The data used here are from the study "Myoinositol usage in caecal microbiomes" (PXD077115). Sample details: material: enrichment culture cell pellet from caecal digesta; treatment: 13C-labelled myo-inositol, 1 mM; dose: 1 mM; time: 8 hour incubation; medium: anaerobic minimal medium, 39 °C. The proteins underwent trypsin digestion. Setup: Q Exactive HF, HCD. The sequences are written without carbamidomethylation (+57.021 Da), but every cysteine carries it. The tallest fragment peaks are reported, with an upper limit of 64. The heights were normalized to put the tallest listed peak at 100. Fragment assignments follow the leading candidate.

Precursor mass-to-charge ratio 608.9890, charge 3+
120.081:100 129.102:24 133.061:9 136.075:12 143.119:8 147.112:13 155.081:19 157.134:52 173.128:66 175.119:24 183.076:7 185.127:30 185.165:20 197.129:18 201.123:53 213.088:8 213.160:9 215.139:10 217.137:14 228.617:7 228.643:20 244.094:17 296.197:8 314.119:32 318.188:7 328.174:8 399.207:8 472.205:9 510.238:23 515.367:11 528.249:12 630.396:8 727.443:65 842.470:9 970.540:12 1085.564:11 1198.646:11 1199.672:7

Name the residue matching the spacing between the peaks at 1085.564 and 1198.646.
The gap equals 113.082 and corresponds to leucine or isoleucine (L/I), which has a residue mass of 113.084.

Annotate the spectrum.
175.12 is y1, 515.37 is y4, 630.40 is y5, 727.44 is y6, 842.47 is y7, 970.54 is y8, 1085.56 is y9, 1198.65 is y10, 183.08 is b2, 314.12 is b3, 528.25 is b5, 510.24 is b5-18, 155.08 is a2, 472.21 is int. LDQD

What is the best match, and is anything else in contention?
[Gln->pyro-Glu]-QAMLTVLDQDPDVLKR [confident, 99%]